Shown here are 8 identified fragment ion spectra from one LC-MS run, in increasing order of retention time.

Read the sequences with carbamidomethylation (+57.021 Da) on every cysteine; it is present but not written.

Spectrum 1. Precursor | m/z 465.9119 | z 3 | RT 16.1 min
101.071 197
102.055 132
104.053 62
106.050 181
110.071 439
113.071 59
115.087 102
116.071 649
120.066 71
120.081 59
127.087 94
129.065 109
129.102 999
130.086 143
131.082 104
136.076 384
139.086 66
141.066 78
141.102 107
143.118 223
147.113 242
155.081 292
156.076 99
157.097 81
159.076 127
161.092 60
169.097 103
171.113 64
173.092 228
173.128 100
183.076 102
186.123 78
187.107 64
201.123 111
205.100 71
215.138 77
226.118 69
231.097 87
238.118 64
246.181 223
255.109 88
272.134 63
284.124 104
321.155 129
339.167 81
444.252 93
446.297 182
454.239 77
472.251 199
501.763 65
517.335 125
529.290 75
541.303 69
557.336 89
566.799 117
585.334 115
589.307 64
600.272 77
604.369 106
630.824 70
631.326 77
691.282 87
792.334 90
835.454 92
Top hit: EATMKGSSSASIVK (confidence 90%)
PTMs: none
Formula: C57H102N16O22S
Calculated mass: 1394.7075 Da
Precursor mass error: +4.5 ppm
Organism: Homo sapiens
Stretches of unproven order: E1-K5, G6-S8, S11-I12
Peak labels:
101.071 197 ?
102.055 132 a1
104.053 62 Imm-M
106.050 181 ?
110.071 439 ?
113.071 59 ?
115.087 102 ?
116.071 649 ?
120.066 71 ?
120.081 59 ?
127.087 94 ?
129.065 109 ?
129.102 999 y1-H2O
130.086 143 y1-NH3
131.082 104 ?
136.076 384 ?
139.086 66 ?
141.066 78 ?
141.102 107 ?
143.118 223 ?
147.113 242 y1
155.081 292 ?
156.076 99 ?
157.097 81 ?
159.076 127 ?
161.092 60 ?
169.097 103 ?
171.113 64 ?
173.092 228 a2
173.128 100 ?
183.076 102 b2-H2O
186.123 78 ?
187.107 64 ?
201.123 111 ?
205.100 71 ?
215.138 77 y4-NH3 2+
226.118 69 ?
231.097 87 ?
238.118 64 ?
246.181 223 y2
255.109 88 ?
272.134 63 b5-H2O 2+
284.124 104 b3-H2O
321.155 129 ?
339.167 81 ?
444.252 93 ?
446.297 182 y4
454.239 77 ?
472.251 199 ?
501.763 65 ?
517.335 125 y5
529.290 75 ?
541.303 69 ?
557.336 89 ?
566.799 117 ?
585.334 115 ?
589.307 64 ?
600.272 77 ?
604.369 106 y6
630.824 70 ?
631.326 77 ?
691.282 87 ?
792.334 90 ?
835.454 92 y9

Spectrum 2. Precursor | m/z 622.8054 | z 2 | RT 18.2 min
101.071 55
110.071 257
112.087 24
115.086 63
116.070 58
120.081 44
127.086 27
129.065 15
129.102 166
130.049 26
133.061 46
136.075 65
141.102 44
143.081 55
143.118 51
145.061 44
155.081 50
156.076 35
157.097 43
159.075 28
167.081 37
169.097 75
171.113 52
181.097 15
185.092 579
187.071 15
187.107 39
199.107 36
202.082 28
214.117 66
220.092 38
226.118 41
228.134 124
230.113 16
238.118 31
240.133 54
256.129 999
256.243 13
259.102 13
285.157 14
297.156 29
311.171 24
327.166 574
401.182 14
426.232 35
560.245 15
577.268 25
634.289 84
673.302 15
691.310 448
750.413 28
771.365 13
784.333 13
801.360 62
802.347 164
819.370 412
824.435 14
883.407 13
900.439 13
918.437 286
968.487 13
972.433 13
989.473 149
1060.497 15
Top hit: [+42.0106]-AAAAVQGGRSGGSGG (confidence 99%)
PTMs: acetylation on the N-terminus
Formula: C48H81N19O20
Calculated mass: 1243.5905 Da
Precursor mass error: +4.6 ppm
Organism: Homo sapiens
Stretches of unproven order: A1-A2, S10-G11
Peak labels:
101.071 55 Imm-Q
110.071 257 ?
112.087 24 Imm-R-NH3
115.086 63 internal AA-CO
116.070 58 ?
120.081 44 ?
127.086 27 ?
129.065 15 ?
129.102 166 ?
130.049 26 ?
133.061 46 y2
136.075 65 ?
141.102 44 ?
143.081 55 internal AA
143.118 51 internal AV-CO
145.061 44 internal SG
155.081 50 ?
156.076 35 ?
157.097 43 a2
159.075 28 ?
167.081 37 b2-H2O
169.097 75 ?
171.113 52 internal AV
181.097 15 ?
185.092 579 b2
187.071 15 ?
187.107 39 ?
199.107 36 ?
202.082 28 y3-H2O
214.117 66 internal AAA
220.092 38 y3
226.118 41 ?
228.134 124 a3
230.113 16 ?
238.118 31 b3-H2O
240.133 54 ?
256.129 999 b3
256.243 13 ?
259.102 13 y4-H2O
285.157 14 internal VQG
297.156 29 ?
311.171 24 ?
327.166 574 b4
401.182 14 y10-H2O 2+
426.232 35 b5
560.245 15 y7-NH3
577.268 25 y7
634.289 84 y8
673.302 15 y9-H2O
691.310 448 y9
750.413 28 ?
771.365 13 ?
784.333 13 ?
801.360 62 y10-H2O
802.347 164 y10-NH3
819.370 412 y10
824.435 14 b9
883.407 13 ?
900.439 13 ?
918.437 286 y11
968.487 13 b11
972.433 13 ?
989.473 149 y12
1060.497 15 ?

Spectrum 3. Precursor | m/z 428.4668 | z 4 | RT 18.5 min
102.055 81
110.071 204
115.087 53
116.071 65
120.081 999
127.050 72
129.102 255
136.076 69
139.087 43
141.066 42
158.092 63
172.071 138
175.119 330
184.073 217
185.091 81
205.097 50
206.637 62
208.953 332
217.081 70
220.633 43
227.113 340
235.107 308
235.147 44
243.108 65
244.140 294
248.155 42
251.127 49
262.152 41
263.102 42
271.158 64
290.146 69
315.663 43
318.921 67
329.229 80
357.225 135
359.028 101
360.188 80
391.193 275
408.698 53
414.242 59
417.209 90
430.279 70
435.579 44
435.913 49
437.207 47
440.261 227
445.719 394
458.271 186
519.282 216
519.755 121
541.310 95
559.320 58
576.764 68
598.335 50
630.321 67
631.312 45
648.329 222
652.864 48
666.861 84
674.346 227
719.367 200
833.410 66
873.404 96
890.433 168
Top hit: SRLTTDFGNAEKTDR (confidence 99%)
PTMs: none
Formula: C70H115N23O27
Calculated mass: 1709.8333 Da
Precursor mass error: +2.8 ppm
Organism: Homo sapiens
Stretches of unproven order: S1-R2, E11-K12
Peak labels:
102.055 81 Imm-E
110.071 204 ?
115.087 53 ?
116.071 65 ?
120.081 999 Imm-F
127.050 72 ?
129.102 255 ?
136.076 69 ?
139.087 43 ?
141.066 42 ?
158.092 63 y1-NH3
172.071 138 internal GN
175.119 330 y1
184.073 217 ?
185.091 81 ?
205.097 50 internal FG
206.637 62 ?
208.953 332 ?
217.081 70 internal TD
220.633 43 b4-H2O 2+
227.113 340 b2-NH3
235.107 308 internal DF-CO
235.147 44 ?
243.108 65 internal GNA
244.140 294 b2
248.155 42 ?
251.127 49 ?
262.152 41 ?
263.102 42 internal DF
271.158 64 b5-H2O 2+
290.146 69 y2
315.663 43 y5-H2O 2+
318.921 67 ?
329.229 80 a3
357.225 135 b3
359.028 101 ?
360.188 80 y6 2+
391.193 275 y3
408.698 53 y7-NH3 2+
414.242 59 ?
417.209 90 y7 2+
430.279 70 a4
435.579 44 ?
435.913 49 ?
437.207 47 y8-NH3 2+
440.261 227 b4-H2O
445.719 394 y8 2+
458.271 186 b4
519.282 216 ?
519.755 121 ?
541.310 95 b5-H2O
559.320 58 b5
576.764 68 y10 2+
598.335 50 ?
630.321 67 y5-H2O
631.312 45 ?
648.329 222 y5
652.864 48 ?
666.861 84 ?
674.346 227 b6
719.367 200 y6
833.410 66 y7
873.404 96 y8-NH3
890.433 168 y8

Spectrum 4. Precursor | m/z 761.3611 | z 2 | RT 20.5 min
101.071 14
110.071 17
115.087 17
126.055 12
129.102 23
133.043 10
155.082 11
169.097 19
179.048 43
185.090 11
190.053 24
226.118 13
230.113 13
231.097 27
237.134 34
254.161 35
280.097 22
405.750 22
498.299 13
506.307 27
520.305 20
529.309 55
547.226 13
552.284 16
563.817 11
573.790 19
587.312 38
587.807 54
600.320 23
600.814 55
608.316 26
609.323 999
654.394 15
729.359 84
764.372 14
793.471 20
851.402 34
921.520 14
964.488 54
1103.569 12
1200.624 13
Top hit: [+42.0106]-M[+15.9949]DPRLSTVRQTC (confidence 99%)
PTMs: acetylation on the N-terminus and oxidation on M1
Formula: C60H104N20O22S2
Calculated mass: 1520.7075 Da
Precursor mass error: +0.1 ppm
Organism: Homo sapiens
Stretches of unproven order: P3-R4, T7-Q10
Peak labels:
101.071 14 Imm-Q
110.071 17 ?
115.087 17 ?
126.055 12 ?
129.102 23 ?
133.043 10 Imm-C(cam)
155.082 11 ?
169.097 19 ?
179.048 43 y1
185.090 11 ?
190.053 24 b1
226.118 13 ?
230.113 13 internal QT
231.097 27 ?
237.134 34 ?
254.161 35 internal PR
280.097 22 y2
405.750 22 ?
498.299 13 ?
506.307 27 ?
520.305 20 ?
529.309 55 ?
547.226 13 y4-NH3
552.284 16 y9-NH3 2+
563.817 11 ?
573.790 19 ?
587.312 38 ?
587.807 54 ?
600.320 23 y10-H2O 2+
600.814 55 y10-NH3 2+
608.316 26 ?
609.323 999 y10 2+
654.394 15 internal PRLSTV
729.359 84 precursor-CH4SO 2+
764.372 14 y6
793.471 20 ?
851.402 34 y7
921.520 14 ?
964.488 54 y8
1103.569 12 y9-NH3
1200.624 13 y10-NH3

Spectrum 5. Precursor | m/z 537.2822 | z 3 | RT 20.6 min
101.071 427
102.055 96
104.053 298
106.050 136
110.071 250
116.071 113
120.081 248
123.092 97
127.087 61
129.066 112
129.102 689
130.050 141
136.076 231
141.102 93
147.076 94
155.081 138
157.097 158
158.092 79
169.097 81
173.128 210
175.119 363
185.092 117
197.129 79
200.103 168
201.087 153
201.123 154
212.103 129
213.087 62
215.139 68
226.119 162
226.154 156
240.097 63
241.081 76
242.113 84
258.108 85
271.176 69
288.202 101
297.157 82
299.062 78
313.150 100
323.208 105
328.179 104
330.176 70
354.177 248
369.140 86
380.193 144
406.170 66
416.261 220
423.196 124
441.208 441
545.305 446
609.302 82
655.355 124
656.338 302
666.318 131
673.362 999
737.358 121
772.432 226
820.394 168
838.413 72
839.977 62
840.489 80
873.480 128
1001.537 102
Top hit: SPGAQPAGATVQEQLR (confidence 99%)
PTMs: none
Formula: C67H112N22O24
Calculated mass: 1608.8220 Da
Precursor mass error: +1.7 ppm
Organism: Homo sapiens
Stretches of unproven order: S1-P2, P6-A7
Peak labels:
101.071 427 Imm-Q
102.055 96 Imm-E
104.053 298 ?
106.050 136 ?
110.071 250 ?
116.071 113 ?
120.081 248 ?
123.092 97 ?
127.087 61 internal PG-CO
129.066 112 internal GA
129.102 689 ?
130.050 141 ?
136.076 231 ?
141.102 93 internal PA-CO
147.076 94 ?
155.081 138 internal PG
157.097 158 a2
158.092 79 y1-NH3
169.097 81 internal PA
173.128 210 internal TV-CO
175.119 363 y1
185.092 117 b2
197.129 79 ?
200.103 168 internal AQ
201.087 153 ?
201.123 154 internal TV
212.103 129 ?
213.087 62 ?
215.139 68 ?
226.119 162 internal QP
226.154 156 ?
240.097 63 internal QE-H2O
241.081 76 ?
242.113 84 b3
258.108 85 internal QE
271.176 69 y2-NH3
288.202 101 y2
297.157 82 internal AQP
299.062 78 ?
313.150 100 b4
323.208 105 ?
328.179 104 y5-H2O 2+
330.176 70 ?
354.177 248 internal PGAQ
369.140 86 ?
380.193 144 ?
406.170 66 ?
416.261 220 y3
423.196 124 b5-H2O
441.208 441 b5
545.305 446 y4
609.302 82 b7
655.355 124 y5-H2O
656.338 302 y5-NH3
666.318 131 b8
673.362 999 y5
737.358 121 b9
772.432 226 y6
820.394 168 b10-H2O
838.413 72 b10
839.977 62 ?
840.489 80 ?
873.480 128 y7
1001.537 102 y9

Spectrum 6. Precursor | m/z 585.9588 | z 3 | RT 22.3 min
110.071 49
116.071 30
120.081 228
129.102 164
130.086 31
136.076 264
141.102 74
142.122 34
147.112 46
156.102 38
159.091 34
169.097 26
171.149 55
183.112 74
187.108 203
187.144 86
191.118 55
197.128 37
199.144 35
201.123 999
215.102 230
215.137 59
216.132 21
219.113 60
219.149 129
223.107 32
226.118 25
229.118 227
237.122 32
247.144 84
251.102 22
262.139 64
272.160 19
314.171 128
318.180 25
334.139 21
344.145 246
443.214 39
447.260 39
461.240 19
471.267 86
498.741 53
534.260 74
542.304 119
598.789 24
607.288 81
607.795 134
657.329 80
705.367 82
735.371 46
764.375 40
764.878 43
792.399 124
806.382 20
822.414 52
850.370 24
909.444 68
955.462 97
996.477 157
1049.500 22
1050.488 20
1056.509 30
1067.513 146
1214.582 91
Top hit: DLDVVFASSSKCGKDK (confidence 99%)
PTMs: only the fixed ones
Formula: C74H122N20O27S
Calculated mass: 1754.8509 Da
Precursor mass error: +2.1 ppm
Organism: Homo sapiens
Stretches of unproven order: D1-L2, S10-K11, G13-K14
Peak labels:
110.071 49 ?
116.071 30 ?
120.081 228 Imm-F
129.102 164 y1-H2O
130.086 31 y1-NH3
136.076 264 ?
141.102 74 ?
142.122 34 ?
147.112 46 y1
156.102 38 ?
159.091 34 ?
169.097 26 ?
171.149 55 internal VV-CO
183.112 74 ?
187.108 203 y3-NH3 2+
187.144 86 ?
191.118 55 internal FA-CO
197.128 37 ?
199.144 35 internal VV
201.123 999 a2
215.102 230 internal DV
215.137 59 ?
216.132 21 internal SK
219.113 60 internal FA
219.149 129 internal VF-CO
223.107 32 ?
226.118 25 ?
229.118 227 b2
237.122 32 ?
247.144 84 internal VF
251.102 22 ?
262.139 64 y2
272.160 19 ?
314.171 128 internal DVV
318.180 25 internal VFA
334.139 21 ?
344.145 246 b3
443.214 39 b4
447.260 39 y4
461.240 19 internal DVVF
471.267 86 ?
498.741 53 y9 2+
534.260 74 y10 2+
542.304 119 ?
598.789 24 y11-H2O 2+
607.288 81 y5
607.795 134 y11 2+
657.329 80 y12 2+
705.367 82 ?
735.371 46 ?
764.375 40 y14 2+
764.878 43 y14 2+ isotope
792.399 124 ?
806.382 20 ?
822.414 52 y7
850.370 24 ?
909.444 68 y8
955.462 97 ?
996.477 157 y9
1049.500 22 y10-H2O
1050.488 20 y10-NH3
1056.509 30 ?
1067.513 146 y10
1214.582 91 y11

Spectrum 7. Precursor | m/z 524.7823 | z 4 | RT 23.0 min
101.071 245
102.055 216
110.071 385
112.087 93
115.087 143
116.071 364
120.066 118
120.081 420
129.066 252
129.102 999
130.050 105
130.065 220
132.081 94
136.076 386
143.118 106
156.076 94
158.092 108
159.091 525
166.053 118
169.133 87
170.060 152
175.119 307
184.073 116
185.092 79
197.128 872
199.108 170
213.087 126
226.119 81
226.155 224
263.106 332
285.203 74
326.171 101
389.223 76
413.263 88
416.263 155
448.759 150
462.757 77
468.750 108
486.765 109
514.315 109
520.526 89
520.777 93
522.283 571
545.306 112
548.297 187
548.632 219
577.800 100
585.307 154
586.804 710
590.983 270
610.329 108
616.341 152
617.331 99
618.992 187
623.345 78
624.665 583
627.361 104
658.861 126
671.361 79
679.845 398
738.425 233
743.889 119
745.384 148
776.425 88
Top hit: [-17.0265]-QITQRKWEAAREAEQLR (confidence 99%)
PTMs: cyclisation to pyroglutamate on the N-terminus
Formula: C90H146N30O28
Calculated mass: 2095.0923 Da
Precursor mass error: +3.7 ppm
Stretches of unproven order: Q1-I2, A10-R11, Q15-L16
Peak labels:
101.071 245 Imm-Q
102.055 216 Imm-E
110.071 385 ?
112.087 93 Imm-R-NH3
115.087 143 ?
116.071 364 ?
120.066 118 ?
120.081 420 ?
129.066 252 ?
129.102 999 ?
130.050 105 ?
130.065 220 ?
132.081 94 ?
136.076 386 ?
143.118 106 ?
156.076 94 ?
158.092 108 y1-NH3
159.091 525 Imm-W
166.053 118 ?
169.133 87 ?
170.060 152 ?
175.119 307 y1
184.073 116 ?
185.092 79 ?
197.128 872 a2
199.108 170 ?
213.087 126 ?
226.119 81 ?
226.155 224 ?
263.106 332 ?
285.203 74 internal RK
326.171 101 b3
389.223 76 ?
413.263 88 internal QRK
416.263 155 y3
448.759 150 ?
462.757 77 b7 2+
468.750 108 y15 4+
486.765 109 y8 2+
514.315 109 ?
520.526 89 precursor-NH3 4+
520.777 93 precursor-NH3 4+ isotope
522.283 571 y9 2+
545.306 112 y4
548.297 187 y13 3+
548.632 219 y13 3+ isotope
577.800 100 y10-H2O 2+
585.307 154 ?
586.804 710 y10 2+
590.983 270 y14 3+
610.329 108 b5
616.341 152 y5
617.331 99 ?
618.992 187 ?
623.345 78 ?
624.665 583 y15 3+
627.361 104 ?
658.861 126 ?
671.361 79 ?
679.845 398 y11 2+
738.425 233 b6
743.889 119 y12 2+
745.384 148 y6
776.425 88 ?

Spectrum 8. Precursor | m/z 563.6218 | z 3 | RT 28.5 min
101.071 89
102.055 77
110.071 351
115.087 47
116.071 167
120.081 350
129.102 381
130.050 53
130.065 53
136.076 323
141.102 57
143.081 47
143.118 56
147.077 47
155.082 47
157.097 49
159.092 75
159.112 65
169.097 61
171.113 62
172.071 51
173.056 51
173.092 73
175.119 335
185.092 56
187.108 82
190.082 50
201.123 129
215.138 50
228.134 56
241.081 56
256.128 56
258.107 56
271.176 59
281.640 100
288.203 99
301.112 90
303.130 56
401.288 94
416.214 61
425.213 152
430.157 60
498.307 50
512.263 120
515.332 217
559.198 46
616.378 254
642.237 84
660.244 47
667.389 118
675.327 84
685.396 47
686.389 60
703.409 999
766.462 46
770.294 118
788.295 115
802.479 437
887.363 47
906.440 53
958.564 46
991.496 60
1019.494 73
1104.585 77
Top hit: N[+0.9840]GQEETAGVVSTNLIR (confidence 95%)
PTMs: deamidation on N1
Formula: C69H117N21O28
Calculated mass: 1687.8377 Da
Precursor mass error: +3.5 ppm
Organism: Homo sapiens
Stretches of unproven order: N1-G2
Peak labels:
101.071 89 Imm-Q
102.055 77 Imm-E
110.071 351 ?
115.087 47 ?
116.071 167 ?
120.081 350 ?
129.102 381 internal GV-CO
130.050 53 ?
130.065 53 ?
136.076 323 ?
141.102 57 ?
143.081 47 ?
143.118 56 ?
147.077 47 ?
155.082 47 internal TA-H2O
157.097 49 internal GV
159.092 75 ?
159.112 65 internal VS-CO
169.097 61 internal VS-H2O
171.113 62 ?
172.071 51 ?
173.056 51 b2
173.092 73 internal TA
175.119 335 y1
185.092 56 ?
187.108 82 internal VS
190.082 50 ?
201.123 129 ?
215.138 50 ?
228.134 56 internal NL
241.081 56 ?
256.128 56 ?
258.107 56 internal QE
271.176 59 y2-NH3
281.640 100 ?
288.203 99 y2
301.112 90 b3
303.130 56 internal STN
401.288 94 y3
416.214 61 internal STNL
425.213 152 ?
430.157 60 b4
498.307 50 y4-NH3
512.263 120 ?
515.332 217 y4
559.198 46 b5
616.378 254 y5
642.237 84 b6-H2O
660.244 47 b6
667.389 118 ?
675.327 84 ?
685.396 47 y6-H2O
686.389 60 y6-NH3
703.409 999 y6
766.462 46 ?
770.294 118 b8-H2O
788.295 115 b8
802.479 437 y7
887.363 47 b9
906.440 53 ?
958.564 46 y9
991.496 60 ?
1019.494 73 ?
1104.585 77 ?

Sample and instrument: The analysed material came from Homo sapiens. Sample conditions: strain: EBV-transformed B-lymphoblastoid cell line; material: cells; medium: RPMI with 10% fetal calf serum; extract: HLA-DQ bound peptides, anti-DQ affinity purification and acid elution; method: nano-LC C18, Q Exactive data-dependent acquisition, positive mode. Precursors were fragmented using HCD.